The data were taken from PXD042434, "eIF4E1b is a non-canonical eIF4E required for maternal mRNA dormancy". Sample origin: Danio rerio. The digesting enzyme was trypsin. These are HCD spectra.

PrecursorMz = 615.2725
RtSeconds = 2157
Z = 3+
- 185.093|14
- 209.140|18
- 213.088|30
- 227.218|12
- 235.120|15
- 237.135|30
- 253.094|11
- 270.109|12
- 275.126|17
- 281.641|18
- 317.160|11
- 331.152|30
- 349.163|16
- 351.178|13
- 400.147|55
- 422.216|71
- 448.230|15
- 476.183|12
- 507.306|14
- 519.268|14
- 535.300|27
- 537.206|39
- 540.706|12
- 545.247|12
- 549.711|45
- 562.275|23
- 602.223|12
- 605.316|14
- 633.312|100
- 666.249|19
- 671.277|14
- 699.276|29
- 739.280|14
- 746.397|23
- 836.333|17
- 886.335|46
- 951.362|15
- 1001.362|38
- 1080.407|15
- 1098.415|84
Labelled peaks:
- int(PD-CO), 185.093
- int(HV-CO), 209.140
- int(PD), 213.088
- int(PH), 235.120
- int(HV), 237.135
- int(HD), 253.094
- int(PDG), 270.109
- int(HH), 275.126
- b5++, 281.641
- b6++, 317.160
- b3-H2O, 331.152
- b3, 349.163
- int(HVN), 351.178
- y3, 400.147
- int(HVNA), 422.216
- b4, 448.230
- int(PHVNA), 519.268
- y4, 537.206
- y9-H2O++, 540.706
- b5-NH3, 545.247
- y9++, 549.711
- b5, 562.275
- a6, 605.316
- b6, 633.312
- y5, 666.249
- int(PDGYEH), 699.276
- b7, 746.397
- y7, 886.335
- y8, 1001.362
- y9-H2O, 1080.407
- y9, 1098.415
Sequence: NPHVNALPDGYEHHDE
ID confidence: very high, 99%
Lower-ranked matches: -
PTMs: none | Elemental formula: C79H110N24O28 | Calculated mass: 1842.7921 Da | Precursor mass error: +1.9 ppm | Cleavages seen: 10 of 15 | Organism: Danio rerio